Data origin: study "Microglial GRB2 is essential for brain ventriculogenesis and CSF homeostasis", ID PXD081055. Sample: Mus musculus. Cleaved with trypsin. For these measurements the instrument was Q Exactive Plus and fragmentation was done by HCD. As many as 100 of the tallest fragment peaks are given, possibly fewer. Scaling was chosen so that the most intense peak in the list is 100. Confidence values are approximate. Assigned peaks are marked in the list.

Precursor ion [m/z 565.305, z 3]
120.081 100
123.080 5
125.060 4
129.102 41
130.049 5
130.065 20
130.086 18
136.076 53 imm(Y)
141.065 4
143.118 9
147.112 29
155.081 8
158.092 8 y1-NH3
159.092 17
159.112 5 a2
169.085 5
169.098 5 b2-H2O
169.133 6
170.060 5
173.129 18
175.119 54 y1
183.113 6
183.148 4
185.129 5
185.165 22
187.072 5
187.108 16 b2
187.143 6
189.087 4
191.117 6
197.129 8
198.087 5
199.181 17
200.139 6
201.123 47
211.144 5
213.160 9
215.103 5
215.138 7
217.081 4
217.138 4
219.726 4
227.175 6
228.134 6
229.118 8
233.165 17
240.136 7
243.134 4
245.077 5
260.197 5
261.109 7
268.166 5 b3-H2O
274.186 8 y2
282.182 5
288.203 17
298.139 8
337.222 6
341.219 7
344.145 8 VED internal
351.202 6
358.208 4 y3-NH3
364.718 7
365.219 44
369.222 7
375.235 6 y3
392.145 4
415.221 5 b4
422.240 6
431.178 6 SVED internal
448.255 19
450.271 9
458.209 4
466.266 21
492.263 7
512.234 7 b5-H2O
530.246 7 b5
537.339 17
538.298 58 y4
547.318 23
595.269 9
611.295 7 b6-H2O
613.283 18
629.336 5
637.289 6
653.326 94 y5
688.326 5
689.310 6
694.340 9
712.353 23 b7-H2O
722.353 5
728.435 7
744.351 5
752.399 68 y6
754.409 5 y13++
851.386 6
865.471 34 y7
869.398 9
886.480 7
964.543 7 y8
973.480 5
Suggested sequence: VSVEDVTVLVDYTVR (0.99)
Mods: none
Molecular formula: C75H124N18O26
Calculated mass: 1692.8934 Da
Matched intensity: 36%
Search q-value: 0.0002
Measured neutral mass: 1692.893 Da
Order not shown by the fragments: V1-S2, V3-E4, V6-T7